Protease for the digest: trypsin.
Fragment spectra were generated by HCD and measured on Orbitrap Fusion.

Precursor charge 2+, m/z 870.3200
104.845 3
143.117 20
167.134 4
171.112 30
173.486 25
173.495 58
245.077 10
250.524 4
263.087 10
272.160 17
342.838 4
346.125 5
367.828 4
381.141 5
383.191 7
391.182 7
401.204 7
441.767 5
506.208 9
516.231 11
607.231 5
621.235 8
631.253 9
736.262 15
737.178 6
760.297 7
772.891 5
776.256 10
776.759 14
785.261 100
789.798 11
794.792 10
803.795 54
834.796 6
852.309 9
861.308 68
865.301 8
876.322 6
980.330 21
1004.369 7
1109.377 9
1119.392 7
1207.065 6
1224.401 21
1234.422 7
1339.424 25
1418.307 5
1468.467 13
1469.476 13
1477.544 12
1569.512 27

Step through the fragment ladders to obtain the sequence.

In neutral form, the 2+ precursor at m/z 870.3200 has a mass of 1738.625 Da.

y series, C-terminal end first, starting from the mass of water plus a proton (19.018):
y2 263.087: +244.069 = possibly D + E, or M(+15.99) + P (order not shown)
y3 391.182: +128.095 = K
y4 506.208: +115.026 = D
y5 621.235: +115.027 = D
y6 736.262: +115.027 = D
y7 865.301: +129.039 = E
y8 980.330: +115.029 = D
y9 1109.377: +129.047 = E
y10 1224.401: +115.024 = D
y11 1339.424: +115.023 = D
y12 1468.467: +129.043 = E
y13 1569.512: +101.045 = T
How far from the last y ion to MH+? 170.12 = possibly A + V, or G + L/I (order not shown)

Reading the b ions from the N-terminus, with a proton (1.007) as the start:
b2 171.112: +170.105 = possibly A + V, or G + L/I (order not shown)
b3 272.160: +101.048 = T
b4 401.204: +129.044 = E
b5 516.231: +115.027 = D
b6 631.253: +115.022 = D
b7 760.297: +129.044 = E
b9 1004.369: +244.072 = possibly D + E, or M(+15.99) + P (order not shown)
b10 1119.392: +115.023 = D
b11 1234.422: +115.030 = D
b13 1477.544: +243.122 = possibly D + K, or R + S (order not shown)
Delta (MH+ - H2O - last b): 244.08 = possibly D + E, or M(+15.99) + P (order not shown)

So far the sequence reads {170.105}TEDDEDEDDDK{244.069}, with masses in place of the unread parts.

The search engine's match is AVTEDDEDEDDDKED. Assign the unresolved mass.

170.105 Da is AV, whose residues add up to 170.106.
244.069 Da is ED, whose residues add up to 244.070.
Peptide mass: 1738.618 Da (calculated).

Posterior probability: 99%
Assigned peaks: 785.261 is y13++, 861.308 is p-H2O++, 803.795 is b14++, 171.112 is b2, 1569.512 is y13, 1339.424 is y11, 980.330 is y8, 1224.401 is y10, 143.117 is a2, 272.160 is b3, 736.262 is y6, 776.759 is y13-H2O++ isotope, 1469.476 is y12 isotope, 1468.467 is y12, 1477.544 is b13, 516.231 is b5, 245.077 is y2-H2O, 776.256 is y13-H2O++, 263.087 is y2, 794.792 is b14-H2O++, 1109.377 is y9, 506.208 is y4, 631.253 is b6, 865.301 is y7, 621.235 is y5, 1234.422 is b11, 1119.392 is b10, 1004.369 is b9, 383.191 is b4-H2O, 760.297 is b7, 391.182 is y3, 401.204 is b4, 834.796 is y14++, 346.125 is internal TED